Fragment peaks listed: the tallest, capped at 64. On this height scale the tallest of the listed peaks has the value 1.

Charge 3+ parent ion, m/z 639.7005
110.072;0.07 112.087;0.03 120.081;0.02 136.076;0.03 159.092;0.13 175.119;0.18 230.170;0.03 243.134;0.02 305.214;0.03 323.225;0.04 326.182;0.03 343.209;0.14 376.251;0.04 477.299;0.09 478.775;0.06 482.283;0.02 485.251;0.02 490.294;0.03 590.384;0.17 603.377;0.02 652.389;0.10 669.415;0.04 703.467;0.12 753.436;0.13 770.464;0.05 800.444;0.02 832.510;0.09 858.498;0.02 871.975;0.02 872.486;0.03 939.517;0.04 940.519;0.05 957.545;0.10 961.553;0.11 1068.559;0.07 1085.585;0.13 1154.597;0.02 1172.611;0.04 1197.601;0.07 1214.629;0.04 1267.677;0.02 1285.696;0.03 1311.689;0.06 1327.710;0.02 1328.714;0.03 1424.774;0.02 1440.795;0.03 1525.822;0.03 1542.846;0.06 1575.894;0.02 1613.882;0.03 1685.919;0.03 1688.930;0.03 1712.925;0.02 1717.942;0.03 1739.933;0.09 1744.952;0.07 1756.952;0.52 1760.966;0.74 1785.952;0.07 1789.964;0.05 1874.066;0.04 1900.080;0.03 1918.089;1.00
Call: (+304.21)-ATILEEWTGLRPAR
Certainty: 0.99
PTMs: a TMTpro tag on the N-terminus
Calculated monoisotopic mass: 1916.0804 Da
Matched intensity: 35%
Bond coverage: 10 of 13
Protein: D-amino-acid oxidase (DAO, A0A9F2WI20)
Position in protein: 273-286
Organism: Python bivittatus
Order not fixed by the main ion series: G9-R11, P12-A13
Marked peaks:
112.087 Imm-R-NH3
159.092 Imm-W
175.119 y1
305.214 intact tag
326.182 y3-NH3
343.209 y3
376.251 b1
477.299 b2
478.775 y8^2+
482.283 y4-NH3
590.384 b3
652.389 y6-NH3
669.415 y6
703.467 b4
753.436 y7-NH3
770.464 y7
832.510 b5
939.517 y8-NH3
961.553 b6
1068.559 y9-NH3
1085.585 y9
1197.601 y10-NH3
1214.629 y10
1327.710 y11
1328.714 y11 isotope
1440.795 y12

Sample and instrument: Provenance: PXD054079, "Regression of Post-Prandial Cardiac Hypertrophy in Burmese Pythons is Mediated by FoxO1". Origin (species): Python bivittatus. Sample conditions: material: heart ventricle tissue; mixed: pooled feeding timepoints (TMT multiplex). Enzyme: trypsin. Instrument of acquisition: Q Exactive HF-X. Peaks come from MaxQuant's processed lists, in which most multiply charged fragments are given as 1+.